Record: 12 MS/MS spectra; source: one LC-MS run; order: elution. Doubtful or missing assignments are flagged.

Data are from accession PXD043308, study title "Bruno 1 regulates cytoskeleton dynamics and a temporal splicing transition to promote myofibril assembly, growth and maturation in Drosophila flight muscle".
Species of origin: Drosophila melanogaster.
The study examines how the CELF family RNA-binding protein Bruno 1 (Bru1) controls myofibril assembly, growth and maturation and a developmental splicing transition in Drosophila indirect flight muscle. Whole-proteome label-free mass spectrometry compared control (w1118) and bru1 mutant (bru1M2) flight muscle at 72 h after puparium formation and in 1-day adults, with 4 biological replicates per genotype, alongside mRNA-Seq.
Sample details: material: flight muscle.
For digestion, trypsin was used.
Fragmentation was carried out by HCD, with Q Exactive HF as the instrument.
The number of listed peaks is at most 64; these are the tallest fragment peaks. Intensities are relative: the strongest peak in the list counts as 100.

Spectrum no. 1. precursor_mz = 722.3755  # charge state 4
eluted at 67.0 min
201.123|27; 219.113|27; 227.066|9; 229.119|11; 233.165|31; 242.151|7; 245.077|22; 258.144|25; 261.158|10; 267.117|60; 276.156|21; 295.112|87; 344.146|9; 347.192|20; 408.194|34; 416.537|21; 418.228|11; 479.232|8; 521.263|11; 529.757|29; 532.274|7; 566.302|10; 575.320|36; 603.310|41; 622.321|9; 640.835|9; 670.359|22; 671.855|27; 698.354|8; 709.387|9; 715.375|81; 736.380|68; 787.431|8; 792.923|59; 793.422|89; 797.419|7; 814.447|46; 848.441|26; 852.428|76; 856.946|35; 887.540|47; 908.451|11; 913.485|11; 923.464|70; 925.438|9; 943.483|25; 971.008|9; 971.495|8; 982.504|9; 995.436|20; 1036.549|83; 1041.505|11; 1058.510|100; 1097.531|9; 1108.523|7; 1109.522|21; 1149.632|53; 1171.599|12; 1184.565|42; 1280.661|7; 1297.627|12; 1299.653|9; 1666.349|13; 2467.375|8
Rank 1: QRLSTEVEDLQLEVDRANAIANAAEK isolated at M+3, confident
Calculated mass: 2882.4734 Da | Intensity explained: 49% | Backbone bonds with an ion: 15 of 25 | Order not fixed by the main ion series: Q1-E6, D15-N18, A19-I20, E25-K26
Fragment assignments: 276.156 y2 +EK, 347.192 y3 +A, 418.228 y4 +A, 532.274 y5 +N, 603.310 y6 +A, 787.431 y8 +AI, 622.321 y12 2+, 671.855 y13 2+ +V, 736.380 y14 2+ +E, 792.923 y15 2+ +L, 856.946 y16 2+ +Q, 913.485 y17 2+ +L, 971.008 y18 2+ +D, 715.375 b6, 814.447 b7 +V, 943.483 b8 +E, 1058.510 b9 +D, 529.757 b9 2+, 1171.599 b10 +L, 1299.653 b11 +Q, 258.144 y2-H2O, 848.441 y16-NH3 2+, 698.354 b6-NH3, 797.419 b7-NH3, 201.123 internal LS, 227.066 internal ED-H2O, 229.119 internal EV, 242.151 internal LQ, 245.077 internal ED, 344.146 internal VED, 793.422 y15 2+ M+1

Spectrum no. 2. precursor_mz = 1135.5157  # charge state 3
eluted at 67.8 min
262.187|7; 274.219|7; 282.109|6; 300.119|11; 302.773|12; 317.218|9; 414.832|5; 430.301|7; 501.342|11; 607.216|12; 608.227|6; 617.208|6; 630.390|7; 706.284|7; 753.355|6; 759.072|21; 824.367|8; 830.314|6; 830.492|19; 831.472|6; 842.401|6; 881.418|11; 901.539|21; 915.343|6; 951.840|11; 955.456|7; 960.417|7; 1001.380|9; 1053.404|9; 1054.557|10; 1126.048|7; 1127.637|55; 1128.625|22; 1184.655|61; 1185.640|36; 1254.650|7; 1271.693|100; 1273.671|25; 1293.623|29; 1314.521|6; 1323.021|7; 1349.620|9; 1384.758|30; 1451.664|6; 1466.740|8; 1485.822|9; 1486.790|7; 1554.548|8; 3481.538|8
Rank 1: VPSDC(+57.02)FPVC(+57.02)HNSEDNC(+57.02)TISGPEASIEALVAK isolated at M+1, fairly confident
Calculated mass: 3402.5166 Da | Intensity explained: 54% | Backbone bonds with an ion: 12 of 30 | Order not fixed by the main ion series: V1-F6, P7-C16, P21-E22, S24-I25, V29-K31
Fragment assignments: 317.218 y3 +VAK, 430.301 y4 +L, 501.342 y5 +A, 630.390 y6 +E, 830.492 y8 +SI, 901.539 y9 +A, 1127.637 y11 +PE, 1184.655 y12 +G, 1271.693 y13 +S, 1384.758 y14 +I, 1485.822 y15 +T, 1349.620 y25 2+, 706.284 b6, 1254.650 y13-NH3, 1001.380 b17-H2O 2+, 282.109 internal PSD-H2O, 300.119 internal PSD, 607.216 internal PSDC(+57.02)F

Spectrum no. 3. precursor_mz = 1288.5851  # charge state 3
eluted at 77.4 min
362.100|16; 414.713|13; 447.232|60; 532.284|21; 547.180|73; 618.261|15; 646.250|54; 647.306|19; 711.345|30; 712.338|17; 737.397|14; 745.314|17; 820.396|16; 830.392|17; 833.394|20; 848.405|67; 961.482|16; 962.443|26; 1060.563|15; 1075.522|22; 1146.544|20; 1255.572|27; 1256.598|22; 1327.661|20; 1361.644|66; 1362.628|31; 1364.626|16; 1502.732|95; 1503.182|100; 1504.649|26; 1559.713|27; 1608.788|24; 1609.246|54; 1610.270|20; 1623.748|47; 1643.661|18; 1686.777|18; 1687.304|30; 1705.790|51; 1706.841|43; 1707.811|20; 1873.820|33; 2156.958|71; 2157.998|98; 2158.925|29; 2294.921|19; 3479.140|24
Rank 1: DDMQGVVLPAHYEIHPWSYFDSQ(+0.98)ALEWAEHYK isolated at M+1, fairly confident
Calculated mass: 3861.7410 Da | Intensity explained: 41% | Backbone bonds with an ion: 14 of 31 | Order not fixed by the main ion series: D1-M3, P9-H15, P16-D21, S22-Q23, A28-E29, H30-K32
Fragment assignments: 447.232 y3 +HYK, 647.306 y5 +AE, 833.394 y6 +W, 962.443 y7 +E, 1075.522 y8 +L, 1146.544 y9 +A, 1362.628 y11 +SQ(+0.98), 1503.182 y24 2+, 1559.713 y25 2+ +L, 1609.246 y26 2+ +V, 1687.304 y28 2+ +GV, 362.100 b3 +DDM, 547.180 b5 +QG, 646.250 b6 +V, 745.314 b7 +V, 1705.790 b15, 711.345 internal PAHYEI

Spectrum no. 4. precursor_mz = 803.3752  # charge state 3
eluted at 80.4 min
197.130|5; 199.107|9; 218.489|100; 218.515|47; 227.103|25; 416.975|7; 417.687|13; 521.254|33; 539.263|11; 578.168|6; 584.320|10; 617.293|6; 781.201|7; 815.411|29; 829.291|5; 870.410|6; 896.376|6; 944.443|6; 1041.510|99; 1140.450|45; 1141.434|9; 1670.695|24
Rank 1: VFIM(+15.99)DNC(+57.02)EDLIPEYLNFMK isolated at M+1, fairly confident
Calculated mass: 2406.0946 Da | Intensity explained: 53% | Backbone bonds with an ion: 6 of 18 | Order not fixed by the main ion series: V1-C7, E8-D9, Y14-L15, N16-K19
Fragment assignments: 539.263 y4, 815.411 y6 +YL, 944.443 y7 +E, 1041.510 y8 +P, 521.254 y8 2+, 896.376 b7, 1140.450 b9 +ED, 199.107 internal PE-CO, 227.103 internal PE, 617.293 internal PEYLN

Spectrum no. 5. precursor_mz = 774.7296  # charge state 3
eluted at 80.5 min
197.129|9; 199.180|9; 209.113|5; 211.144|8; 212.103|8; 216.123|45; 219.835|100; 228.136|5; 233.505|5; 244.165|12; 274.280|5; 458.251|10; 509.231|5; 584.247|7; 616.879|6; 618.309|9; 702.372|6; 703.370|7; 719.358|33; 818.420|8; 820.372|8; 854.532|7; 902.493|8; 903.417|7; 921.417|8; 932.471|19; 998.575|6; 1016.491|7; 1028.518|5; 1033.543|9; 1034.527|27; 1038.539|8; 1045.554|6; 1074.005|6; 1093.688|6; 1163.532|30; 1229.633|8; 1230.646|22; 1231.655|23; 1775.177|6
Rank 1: DVHSYFATLEILNVTVEDAGK isolated at M+1, fairly confident
Calculated mass: 2320.1587 Da | Intensity explained: 28% | Backbone bonds with an ion: 8 of 20 | Order not fixed by the main ion series: D1-A7, L9-E10, V16-K21
Fragment assignments: 618.309 y6, 719.358 y7 +T, 818.420 y8 +V, 932.471 y9 +N, 1045.554 y10 +L, 820.372 b7, 921.417 b8 +T, 1163.532 b10 +LE, 1028.518 y10-NH3, 584.247 b5-H2O, 903.417 b8-H2O, 1016.491 b9-H2O

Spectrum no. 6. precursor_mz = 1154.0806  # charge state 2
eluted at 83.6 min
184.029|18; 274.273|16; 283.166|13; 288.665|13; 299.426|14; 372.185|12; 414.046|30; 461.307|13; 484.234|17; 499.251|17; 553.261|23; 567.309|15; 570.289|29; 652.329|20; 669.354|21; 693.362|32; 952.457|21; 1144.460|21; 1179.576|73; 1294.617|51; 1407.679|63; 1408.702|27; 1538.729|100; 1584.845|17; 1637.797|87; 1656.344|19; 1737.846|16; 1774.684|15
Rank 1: AVGDNLVVMLDGGIMQGNDIFK isolated at M+1, fairly confident
Calculated mass: 2305.1446 Da | Intensity explained: 64% | Backbone bonds with an ion: 8 of 21 | Order not fixed by the main ion series: A1-L6, G12-I14, M15-Q16, G17-K22
Fragment assignments: 693.362 y6, 952.457 y8 +MQ, 1179.576 y11 +GGI, 1294.617 y12 +D, 1407.679 y13 +L, 1538.729 y14 +M, 1637.797 y15 +V, 570.289 b6, 669.354 b7 +V, 553.261 b6-NH3, 652.329 b7-NH3

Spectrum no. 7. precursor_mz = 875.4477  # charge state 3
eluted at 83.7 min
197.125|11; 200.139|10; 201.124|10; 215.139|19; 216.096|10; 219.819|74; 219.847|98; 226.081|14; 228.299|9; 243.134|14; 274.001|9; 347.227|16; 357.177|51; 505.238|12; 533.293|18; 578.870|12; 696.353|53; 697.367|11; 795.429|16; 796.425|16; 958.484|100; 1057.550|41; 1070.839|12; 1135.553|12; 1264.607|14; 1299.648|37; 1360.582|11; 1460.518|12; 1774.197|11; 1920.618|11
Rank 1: IENIYTLSQYVNQVYVYGESLK isolated at M+1, fairly confident
Calculated mass: 2622.3217 Da | Intensity explained: 56% | Backbone bonds with an ion: 9 of 21 | Order not fixed by the main ion series: I1-E2, I4-V11, N12-Q13, G18-E19, S20-K22
Fragment assignments: 347.227 y3 +SLK, 533.293 y5 +GE, 696.353 y6 +Y, 795.429 y7 +V, 958.484 y8 +Y, 1057.550 y9 +V, 1299.648 y11 +NQ, 243.134 b2 +IE, 357.177 b3 +N, 215.139 a2, 201.124 internal LS, 216.096 internal SQ, 505.238 internal QYVN, 796.425 y7 M+1

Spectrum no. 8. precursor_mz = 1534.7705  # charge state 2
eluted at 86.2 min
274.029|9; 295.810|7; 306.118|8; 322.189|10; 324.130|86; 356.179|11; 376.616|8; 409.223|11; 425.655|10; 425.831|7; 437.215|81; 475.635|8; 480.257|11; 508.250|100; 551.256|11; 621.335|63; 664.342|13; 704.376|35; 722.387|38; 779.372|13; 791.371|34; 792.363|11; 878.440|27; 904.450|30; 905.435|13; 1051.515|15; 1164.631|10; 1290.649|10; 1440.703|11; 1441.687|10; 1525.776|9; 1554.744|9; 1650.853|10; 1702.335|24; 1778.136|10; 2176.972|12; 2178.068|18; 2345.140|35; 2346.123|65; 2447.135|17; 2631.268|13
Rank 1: DAHLALTPAPEEN(+0.98)GPIFEIFLGGWENTK isolated at M+1, tentative or DAHLALTPAPEENGPIFEIFLGGWENTK isolated at M+2, tentative
Fragment assignments for the first candidate: 791.371 y7, 904.450 y8 +L, 1051.515 y9 +F, 1440.703 y12 +FEI, 1650.853 y14 +PI, 2178.068 y19, 2346.123 y21 +PA, 2447.135 y22 +T, 2631.268 y24 +AL, 324.130 b3 +DAH, 437.215 b4 +L, 508.250 b5 +A, 621.335 b6 +L, 722.387 b7 +T, 306.118 b3-H2O, 704.376 b7-H2O, 480.257 a5, 322.189 internal AHL

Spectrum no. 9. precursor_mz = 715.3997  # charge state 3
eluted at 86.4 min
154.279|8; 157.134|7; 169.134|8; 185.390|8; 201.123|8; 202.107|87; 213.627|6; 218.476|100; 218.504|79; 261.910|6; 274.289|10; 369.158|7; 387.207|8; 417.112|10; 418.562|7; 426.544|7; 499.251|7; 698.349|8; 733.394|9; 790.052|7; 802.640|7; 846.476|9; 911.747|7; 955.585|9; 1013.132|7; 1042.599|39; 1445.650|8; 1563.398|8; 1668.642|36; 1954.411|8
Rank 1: IAMAIPGMTLTPVLMNVLEK isolated at M+2, tentative
Fragment assignments: 733.394 y6, 846.476 y7 +L, 1042.599 y9 +PV, 387.207 b4, 157.134 a2

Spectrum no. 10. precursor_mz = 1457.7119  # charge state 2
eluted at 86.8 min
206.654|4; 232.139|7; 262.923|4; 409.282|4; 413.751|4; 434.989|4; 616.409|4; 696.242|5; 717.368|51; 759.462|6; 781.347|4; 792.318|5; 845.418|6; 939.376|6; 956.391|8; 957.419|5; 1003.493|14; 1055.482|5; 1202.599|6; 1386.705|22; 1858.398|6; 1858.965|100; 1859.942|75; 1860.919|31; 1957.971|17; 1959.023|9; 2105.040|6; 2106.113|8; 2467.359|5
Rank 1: SNYDTDLFVPLFDAIQAGTGAPPYQGR isolated at M+1, fairly confident
Calculated mass: 2912.3981 Da | Intensity explained: 60% | Backbone bonds with an ion: 10 of 26 | Order not fixed by the main ion series: S1-D6, P10-D13, A14-I15, Q16-A17, G18-T19, G20-A21, P22-Q25, G26-R27
Fragment assignments: 232.139 y2 +GR, 717.368 y6, 845.418 y8 +GA, 1003.493 y10 +GT, 1202.599 y12 +QA, 1386.705 y14 +AI, 1858.965 y18, 1957.971 y19 +V, 2105.040 y20 +F, 696.242 b6, 956.391 b8 +LF, 1055.482 b9 +V, 792.318 b7-NH3, 939.376 b8-NH3

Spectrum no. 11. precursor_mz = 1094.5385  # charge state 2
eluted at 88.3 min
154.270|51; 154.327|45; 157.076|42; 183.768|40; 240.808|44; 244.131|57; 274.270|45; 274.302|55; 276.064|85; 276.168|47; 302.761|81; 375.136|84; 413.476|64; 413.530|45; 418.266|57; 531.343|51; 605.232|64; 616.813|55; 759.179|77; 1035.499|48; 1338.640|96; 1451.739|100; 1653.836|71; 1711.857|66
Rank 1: C(+57.02)DVTFIISDDDVFELLTGK isolated at M+1, fairly confident
Calculated mass: 2186.0453 Da | Intensity explained: 41% | Backbone bonds with an ion: 7 of 18 | Order not fixed by the main ion series: C1-D2, F5-I6, S8-E14, L16-K19
Fragment assignments: 418.266 y4, 531.343 y5 +L, 1338.640 y12, 1451.739 y13 +I, 1711.857 y15 +FI, 276.064 b2 +C(+57.02)D, 375.136 b3 +V, 605.232 b5-H2O

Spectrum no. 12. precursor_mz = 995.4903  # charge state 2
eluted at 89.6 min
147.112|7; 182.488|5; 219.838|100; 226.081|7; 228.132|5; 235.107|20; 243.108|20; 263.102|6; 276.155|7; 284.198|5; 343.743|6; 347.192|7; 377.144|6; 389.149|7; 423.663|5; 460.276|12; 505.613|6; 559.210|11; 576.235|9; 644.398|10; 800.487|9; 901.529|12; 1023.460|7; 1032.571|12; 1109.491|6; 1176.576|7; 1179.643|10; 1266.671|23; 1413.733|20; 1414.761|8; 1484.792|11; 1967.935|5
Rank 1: DFNQAFSFMTGVALLAEK isolated at M+1, confident
Calculated mass: 1987.9713 Da | Intensity explained: 57% | Backbone bonds with an ion: 14 of 17 | Order not fixed by the main ion series: D1-F2, G11-V12, A13-L14
Fragment assignments: 147.112 y1 +K, 276.155 y2 +E, 347.192 y3 +A, 460.276 y4 +L, 644.398 y6 +AL, 800.487 y8 +GV, 901.529 y9 +T, 1032.571 y10 +M, 1179.643 y11 +F, 1266.671 y12 +S, 1413.733 y13 +F, 1484.792 y14 +A, 263.102 b2 +DF, 377.144 b3 +N, 576.235 b5 +QA, 559.210 b5-NH3, 235.107 a2, 228.132 internal GVA, 243.108 internal NQ, 284.198 internal VAL